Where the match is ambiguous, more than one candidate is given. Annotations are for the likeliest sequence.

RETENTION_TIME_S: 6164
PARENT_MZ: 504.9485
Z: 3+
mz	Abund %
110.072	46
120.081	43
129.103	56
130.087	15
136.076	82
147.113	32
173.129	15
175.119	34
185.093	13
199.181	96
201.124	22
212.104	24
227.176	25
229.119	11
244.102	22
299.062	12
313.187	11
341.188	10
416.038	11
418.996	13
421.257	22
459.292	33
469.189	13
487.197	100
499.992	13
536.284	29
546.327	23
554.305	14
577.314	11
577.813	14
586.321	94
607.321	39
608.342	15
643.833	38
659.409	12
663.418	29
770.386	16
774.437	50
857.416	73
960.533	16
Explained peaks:
- 147.11: y(1)
- 459.29: y(4)
- 546.33: y(5)
- 659.41: y(6)
- 774.44: y(7)
- 960.53: y(9)
- 586.32: y(11) 2+
- 643.83: y(12) 2+
- 227.18: b(2)
- 129.10: y(1)-H2O
- 130.09: y(1)-NH3
- 577.31: y(11)-H2O 2+
- 199.18: a(2)
- 313.19: int. PSK
- 577.81: y(11)-H2O 2+ M+1
Proposed peptide: LLDPNSVDLSPSKK
Confidence: 99%
Modifications: none | Chemical formula: C66H113N17O23 | Calculated mass: 1511.8195 Da | Error: +2.7 ppm | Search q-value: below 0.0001

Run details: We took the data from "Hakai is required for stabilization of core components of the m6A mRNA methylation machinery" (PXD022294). Organism of origin: Drosophila melanogaster. Conditions of this sample: strain: S2R+; material: cells; genotype: control knockdown (lacZ dsRNA). Proteins were cut into peptides with trypsin. Instrument: Q Exactive Plus, HCD.